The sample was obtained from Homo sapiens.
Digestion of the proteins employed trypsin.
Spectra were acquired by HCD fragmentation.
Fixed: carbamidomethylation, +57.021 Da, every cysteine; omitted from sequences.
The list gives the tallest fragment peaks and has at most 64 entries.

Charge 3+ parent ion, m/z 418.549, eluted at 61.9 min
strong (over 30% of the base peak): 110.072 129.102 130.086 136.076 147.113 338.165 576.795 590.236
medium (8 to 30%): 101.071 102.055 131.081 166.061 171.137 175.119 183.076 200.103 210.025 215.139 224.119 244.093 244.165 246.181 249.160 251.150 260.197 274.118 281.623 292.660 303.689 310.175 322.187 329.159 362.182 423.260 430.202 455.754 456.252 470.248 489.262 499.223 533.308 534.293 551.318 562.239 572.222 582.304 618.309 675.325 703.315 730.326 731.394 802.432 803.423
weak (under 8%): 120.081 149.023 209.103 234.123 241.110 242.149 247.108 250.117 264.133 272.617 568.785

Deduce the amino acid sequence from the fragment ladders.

The 3+ precursor ion, m/z 418.549, has neutral mass 1252.625 Da.

Start at 19.018 (water plus a proton) and follow the y series from the C-terminus:
y1 147.113: +128.095 = K
y2 260.197: +113.084 = L/I
y3 423.260: +163.063 = Y
y4 551.318: +128.058 = Q
The last y ion falls 702.31 short of MH+, which corresponds to an open gap

b ions: N-terminus first, starting mass one proton (1.007):
b ion 430.202: +429.195 = an open gap
b ion 590.236: +160.034 = C(+57.02)
b ion 703.315: +113.079 = L/I

What the steps support is [429.195 Da]CLQYLK; they leave the rest open. Any L could be I.

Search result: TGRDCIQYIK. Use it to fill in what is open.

TGRD weighs 429.197, for the gap of 429.195.
The whole peptide comes to 1252.623 Da, against 1252.625 measured.

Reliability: very strong
Peak annotations:
mz,ion
147.113,y1
129.102,y1-18
130.086,y1-17
136.076,imm Y
590.236,b5
576.795,y9^2
534.293,y4-17
423.260,y3
260.197,y2
551.318,y4
101.071,imm Q
329.159,GRD internal
533.308,y4-18
562.239,a5
572.222,b5-18
430.202,b4
703.315,b6
675.325,a6
131.081,a2